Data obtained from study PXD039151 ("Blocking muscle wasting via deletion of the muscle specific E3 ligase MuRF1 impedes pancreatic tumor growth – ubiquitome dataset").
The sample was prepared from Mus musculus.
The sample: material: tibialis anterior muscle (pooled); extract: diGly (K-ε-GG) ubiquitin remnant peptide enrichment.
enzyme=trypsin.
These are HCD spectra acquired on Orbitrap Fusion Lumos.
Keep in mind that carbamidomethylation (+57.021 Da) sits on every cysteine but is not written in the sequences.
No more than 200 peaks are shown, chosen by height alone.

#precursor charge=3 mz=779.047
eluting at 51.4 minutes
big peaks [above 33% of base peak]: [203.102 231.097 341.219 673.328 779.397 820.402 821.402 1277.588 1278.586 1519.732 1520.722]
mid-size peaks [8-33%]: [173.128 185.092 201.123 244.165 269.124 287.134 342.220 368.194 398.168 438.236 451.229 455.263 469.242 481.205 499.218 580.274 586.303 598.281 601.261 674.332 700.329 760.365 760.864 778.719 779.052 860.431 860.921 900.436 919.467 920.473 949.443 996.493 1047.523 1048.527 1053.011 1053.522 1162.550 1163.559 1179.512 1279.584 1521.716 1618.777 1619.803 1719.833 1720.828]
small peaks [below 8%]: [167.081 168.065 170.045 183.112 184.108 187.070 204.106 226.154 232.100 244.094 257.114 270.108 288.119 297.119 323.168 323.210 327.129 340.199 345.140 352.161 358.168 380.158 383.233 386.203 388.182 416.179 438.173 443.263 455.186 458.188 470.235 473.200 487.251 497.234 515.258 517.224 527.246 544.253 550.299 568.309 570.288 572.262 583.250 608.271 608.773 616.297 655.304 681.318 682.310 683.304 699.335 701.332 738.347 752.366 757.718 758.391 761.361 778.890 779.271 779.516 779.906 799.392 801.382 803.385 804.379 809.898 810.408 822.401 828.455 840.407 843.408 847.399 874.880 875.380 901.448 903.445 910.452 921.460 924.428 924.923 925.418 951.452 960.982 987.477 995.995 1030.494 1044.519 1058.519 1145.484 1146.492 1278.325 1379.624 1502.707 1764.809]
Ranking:
#1 TEGGATVTVK[GG]DDQVFSMNPPK | 99%
Mods: a diglycine remnant of ubiquitin on K10 | Molecular formula: C99H159N27O36S | Calculated mass: 2334.1162 Da | Share of listed intensity explained: 66% | Backbone bonds with an ion: 18 of 20 | Observed mass: 2334.119 Da | Order not fixed by the main ion series: T1-E2, P20-K21
Annotation: 173.13 -> TV-CO internal | 183.11 -> TV-H2O internal | 187.07 -> EG internal | 201.12 -> TV internal | 203.10 -> a(2) | 204.11 -> a(2) 13C | 226.15 -> y(2)-H2O | 231.10 -> b(2) | 232.10 -> b(2) 13C | 244.09 -> DQ internal | 244.17 -> y(2) | 270.11 -> b(3)-H2O | 287.13 -> GGAT internal | 288.12 -> b(3) | 323.21 -> y(3)-H2O | 327.13 -> b(4)-H2O | 341.22 -> y(3) | 342.22 -> y(3) 13C | 345.14 -> b(4) | 388.18 -> a(5) | 398.17 -> b(5)-H2O | 416.18 -> b(5) | 438.24 -> y(4)-NH3 | 443.26 -> TVK[GG] internal | 451.23 -> y(8)-H2O++ | 455.26 -> y(4) | 458.19 -> DDQV internal | 473.20 -> K[GG]DD internal | 499.22 -> b(6)-H2O | 515.26 -> y(9)-H2O++ | 517.22 -> b(6) | 586.30 -> y(5) | 598.28 -> b(7)-H2O | 601.26 -> K[GG]DDQ internal | 616.30 -> b(7) | 673.33 -> y(6) | 674.33 -> y(6) 13C | 699.34 -> b(8)-H2O | 700.33 -> b(13)-NH3++ | 760.37 -> y(12)++ | 760.86 -> y(12)++ 13C | 761.36 -> y(12)++ 13C2 | 801.38 -> y(13)-NH3++ | 803.39 -> y(7)-NH3 | 809.90 -> y(13)++ | 820.40 -> y(7) | 821.40 -> y(7) 13C | 822.40 -> y(7) 13C2 | 860.43 -> y(14)++ | 919.47 -> y(8) | 920.47 -> y(8) 13C | 987.48 -> y(17)-NH3++ | 996.00 -> y(17)++ | 996.49 -> y(17)++ 13C | 1030.49 -> y(9)-NH3 | 1044.52 -> y(19)-NH3++ | 1047.52 -> y(9) | 1048.53 -> y(9) 13C | 1053.01 -> y(19)++ | 1053.52 -> y(19)++ 13C | 1162.55 -> y(10) | 1163.56 -> y(10) 13C | 1277.59 -> y(11) | 1278.59 -> y(11) 13C | 1279.58 -> y(11) 13C2 | 1502.71 -> y(12)-NH3 | 1519.73 -> y(12) | 1618.78 -> y(13) | 1719.83 -> y(14) | 1720.83 -> y(14) 13C